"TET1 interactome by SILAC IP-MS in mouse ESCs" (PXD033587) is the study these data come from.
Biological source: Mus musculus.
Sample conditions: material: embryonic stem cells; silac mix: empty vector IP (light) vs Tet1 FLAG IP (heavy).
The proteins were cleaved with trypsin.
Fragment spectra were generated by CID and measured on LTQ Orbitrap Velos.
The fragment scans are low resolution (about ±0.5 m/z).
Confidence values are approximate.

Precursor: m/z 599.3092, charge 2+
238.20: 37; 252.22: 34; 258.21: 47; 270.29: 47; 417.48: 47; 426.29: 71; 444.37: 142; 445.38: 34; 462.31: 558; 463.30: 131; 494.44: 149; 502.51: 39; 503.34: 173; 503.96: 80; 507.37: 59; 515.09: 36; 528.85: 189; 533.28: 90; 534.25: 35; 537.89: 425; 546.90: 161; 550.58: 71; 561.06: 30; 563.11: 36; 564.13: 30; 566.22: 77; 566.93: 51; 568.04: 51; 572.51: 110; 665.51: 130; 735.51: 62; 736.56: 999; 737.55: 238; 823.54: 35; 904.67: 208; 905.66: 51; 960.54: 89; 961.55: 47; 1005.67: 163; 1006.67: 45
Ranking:
  AR[+10.0083]PATASAPATSS: almost certain
Chemical formula: C42[13C]6H82N12[15N]4O19
Precursor error: +1.1 ppm
Explained intensity: 71%
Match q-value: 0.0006
Taxon: Mus musculus
Precursor neutral mass: 1196.604 Da
Order not shown by the fragments: A1-R2, P3-T5, A6-S7, P9-A10
Marked peaks:
462.31: y5
533.28: y6 +A
960.54: y11
238.20: b2 +AR[+10.0083]
507.37: b5 +PAT
665.51: b7 +AS
736.56: b8 +A
904.67: b10 +PA
1005.67: b11 +T
503.34: b11^2+
546.90: b12^2+ +S
537.89: b12-18^2+
463.30: y5 isotope
534.25: y6 isotope
737.55: b8 isotope
905.66: b10 isotope
961.55: y11 isotope
1006.67: b11 isotope